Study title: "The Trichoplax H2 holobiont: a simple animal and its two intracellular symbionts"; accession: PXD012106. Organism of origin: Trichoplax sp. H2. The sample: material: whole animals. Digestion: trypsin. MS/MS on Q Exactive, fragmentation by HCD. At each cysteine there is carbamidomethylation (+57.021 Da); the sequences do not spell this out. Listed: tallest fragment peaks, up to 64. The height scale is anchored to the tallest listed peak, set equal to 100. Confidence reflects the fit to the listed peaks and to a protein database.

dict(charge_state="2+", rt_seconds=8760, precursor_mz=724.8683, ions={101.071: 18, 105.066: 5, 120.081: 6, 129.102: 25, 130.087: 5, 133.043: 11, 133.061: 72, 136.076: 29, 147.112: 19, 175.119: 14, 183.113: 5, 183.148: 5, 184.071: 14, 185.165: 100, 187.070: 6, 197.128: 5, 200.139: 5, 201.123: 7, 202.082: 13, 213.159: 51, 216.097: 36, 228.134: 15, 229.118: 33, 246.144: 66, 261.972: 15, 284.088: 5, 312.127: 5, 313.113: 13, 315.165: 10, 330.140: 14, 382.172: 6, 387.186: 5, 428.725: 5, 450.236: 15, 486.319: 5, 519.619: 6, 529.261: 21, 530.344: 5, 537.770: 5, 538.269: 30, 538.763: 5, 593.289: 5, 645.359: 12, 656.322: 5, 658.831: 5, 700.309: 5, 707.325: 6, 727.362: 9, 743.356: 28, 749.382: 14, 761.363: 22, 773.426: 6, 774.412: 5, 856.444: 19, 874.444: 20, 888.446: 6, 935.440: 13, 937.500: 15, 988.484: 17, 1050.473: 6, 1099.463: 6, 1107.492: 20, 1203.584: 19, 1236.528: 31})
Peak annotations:
y1 133.06
y2 246.14
b8 761.36
b9 874.44
b10 988.48
b12 1203.58
y2-H2O 228.13
y2-NH3 229.12
b7-H2O 656.32
b8-H2O 743.36
b9-H2O 856.44
a2 183.15
internal-NSQ-H2O 312.13
internal-SIN 315.17
internal-NSQ 330.14
internal-PSTT 387.19
imm(Q) 101.07
What it could be: {"IPSTTSSSINSQLN": "90%"}
Molecular formula: C59H101N17O25; Error: +4.5 ppm; Explained intensity: 36%; Observed mass: 1447.722 Da; Residues the ladder does not order: I1-S8, S11-Q12